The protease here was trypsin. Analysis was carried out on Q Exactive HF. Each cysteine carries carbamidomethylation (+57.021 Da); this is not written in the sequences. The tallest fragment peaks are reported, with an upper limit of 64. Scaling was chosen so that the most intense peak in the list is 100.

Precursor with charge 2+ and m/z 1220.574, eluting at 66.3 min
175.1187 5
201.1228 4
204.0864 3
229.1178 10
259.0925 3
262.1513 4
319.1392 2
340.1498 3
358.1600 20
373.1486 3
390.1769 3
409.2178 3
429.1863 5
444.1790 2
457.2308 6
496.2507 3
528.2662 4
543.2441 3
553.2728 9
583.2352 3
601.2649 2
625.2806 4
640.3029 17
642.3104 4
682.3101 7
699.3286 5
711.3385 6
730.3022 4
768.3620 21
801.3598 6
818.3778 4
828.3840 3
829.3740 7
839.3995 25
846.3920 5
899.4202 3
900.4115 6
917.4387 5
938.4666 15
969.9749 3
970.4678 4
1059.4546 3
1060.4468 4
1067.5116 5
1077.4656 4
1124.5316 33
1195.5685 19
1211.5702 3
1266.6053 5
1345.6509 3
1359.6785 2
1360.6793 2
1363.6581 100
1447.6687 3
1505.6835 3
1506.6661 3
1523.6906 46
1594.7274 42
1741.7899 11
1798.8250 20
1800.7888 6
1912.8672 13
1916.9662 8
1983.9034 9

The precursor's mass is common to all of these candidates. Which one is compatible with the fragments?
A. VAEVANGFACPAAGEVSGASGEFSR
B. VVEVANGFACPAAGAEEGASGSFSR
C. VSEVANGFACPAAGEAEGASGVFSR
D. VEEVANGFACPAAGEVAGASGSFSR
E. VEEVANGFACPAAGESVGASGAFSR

Candidate D. Per candidate, the matched b and y ions number 6 for A, 9 for B, 3 for C, 30 for D and 24 for E.

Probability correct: 90%
Fragment ions: 175.1187 y1, 262.1513 y2, 409.2178 y3, 496.2507 y4, 553.2728 y5, 640.3029 y6, 711.3385 y7, 768.3620 y8, 839.3995 y9, 938.4666 y10, 1067.5116 y11, 1124.5316 y12, 1195.5685 y13, 1266.6053 y14, 1363.6581 y15, 1523.6906 y16, 1594.7274 y17, 1741.7899 y18, 1798.8250 y19, 1912.8672 y20, 1983.9034 y21, 229.1178 b2, 358.1600 b3, 457.2308 b4, 528.2662 b5, 642.3104 b6, 699.3286 b7, 846.3920 b8, 917.4387 b9, 1077.4656 b10, 1345.6509 y15-18, 1505.6835 y16-18, 1506.6661 y16-17, 340.1498 b3-18, 625.2806 b6-17, 682.3101 b7-17, 828.3840 b8-18, 829.3740 b8-17, 899.4202 b9-18, 900.4115 b9-17, 1059.4546 b10-18, 1060.4468 b10-17, 201.1228 a2, 259.0925 internal-EE, 319.1392 internal-NGF, 390.1769 internal-ANGF